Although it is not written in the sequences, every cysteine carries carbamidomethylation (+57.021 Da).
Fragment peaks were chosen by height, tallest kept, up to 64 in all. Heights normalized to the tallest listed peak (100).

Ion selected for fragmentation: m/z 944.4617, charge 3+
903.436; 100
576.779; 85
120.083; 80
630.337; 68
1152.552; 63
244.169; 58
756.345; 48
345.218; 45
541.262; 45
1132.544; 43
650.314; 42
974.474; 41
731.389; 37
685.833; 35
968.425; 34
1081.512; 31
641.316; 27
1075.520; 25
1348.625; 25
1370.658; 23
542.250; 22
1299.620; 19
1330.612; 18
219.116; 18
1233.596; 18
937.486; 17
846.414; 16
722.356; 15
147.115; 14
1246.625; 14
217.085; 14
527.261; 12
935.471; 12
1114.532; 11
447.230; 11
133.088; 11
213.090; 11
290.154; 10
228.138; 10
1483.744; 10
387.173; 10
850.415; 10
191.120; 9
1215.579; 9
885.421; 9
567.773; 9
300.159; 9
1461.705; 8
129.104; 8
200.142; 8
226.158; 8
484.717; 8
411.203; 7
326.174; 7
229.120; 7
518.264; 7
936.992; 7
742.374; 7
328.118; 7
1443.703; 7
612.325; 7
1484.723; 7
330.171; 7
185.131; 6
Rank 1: TATHMVDPDIAFALDTGTAGDTPGMTPK (99%)
PTMs: none
Mass error: +16.9 ppm
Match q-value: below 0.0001
Source protein: M42 family metallopeptidase (MX635_07650, A0AAW8RF50)
Position in protein: 222-249
Protein's organism: Carnobacterium divergens
Measured neutral mass: 2830.363 Da
What each peak is: 120.083: imm. F | 129.104: y(1)-H2O | 147.115: y(1) | 185.131: int IA | 191.120: int AF-CO | 213.090: int DP | 217.085: int DT | 219.116: int AF | 226.158: y(2)-H2O | 229.120: int DI | 244.169: y(2) | 290.154: int AFA | 300.159: int DIA | 326.174: int PDI | 328.118: int DPD | 330.171: int LDT | 345.218: y(3) | 387.173: int TPGM | 411.203: b(4) | 447.230: int DIAF | 484.717: b(9)²⁺ | 541.262: b(10)²⁺ | 542.250: b(5) | 567.773: b(11)-H2O²⁺ | 576.779: b(11)²⁺ | 612.325: y(6)-H2O | 630.337: y(6) | 641.316: b(6) | 650.314: b(12)²⁺ | 685.833: b(13)²⁺ | 722.356: y(15)-H2O²⁺ | 731.389: y(7) | 742.374: b(14)²⁺ | 756.345: b(7) | 846.414: y(8) | 850.415: b(16)²⁺ | 885.421: y(9)-H2O | 903.436: y(9) | 968.425: b(9) | 974.474: y(10) | 1075.520: y(11) | 1081.512: b(10) | 1114.532: y(12)-H2O | 1132.544: y(12) | 1152.552: b(11) | 1215.579: y(13)-H2O | 1233.596: y(13) | 1299.620: b(12) | 1330.612: y(14)-H2O | 1348.625: y(14) | 1370.658: b(13) | 1443.703: y(15)-H2O | 1461.705: y(15) | 1483.744: b(14)

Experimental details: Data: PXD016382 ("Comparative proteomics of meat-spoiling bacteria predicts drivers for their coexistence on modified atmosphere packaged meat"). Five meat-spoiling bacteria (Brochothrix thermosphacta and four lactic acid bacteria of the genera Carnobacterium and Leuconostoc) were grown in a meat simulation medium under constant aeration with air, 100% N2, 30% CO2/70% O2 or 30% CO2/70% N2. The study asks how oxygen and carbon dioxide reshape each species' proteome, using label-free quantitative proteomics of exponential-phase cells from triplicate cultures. Experimental condition: material: bacterial cells; medium: meat simulation medium; time: exponential growth phase. Digestion protease: trypsin. MS/MS on Q Exactive HF-X, fragmentation by HCD.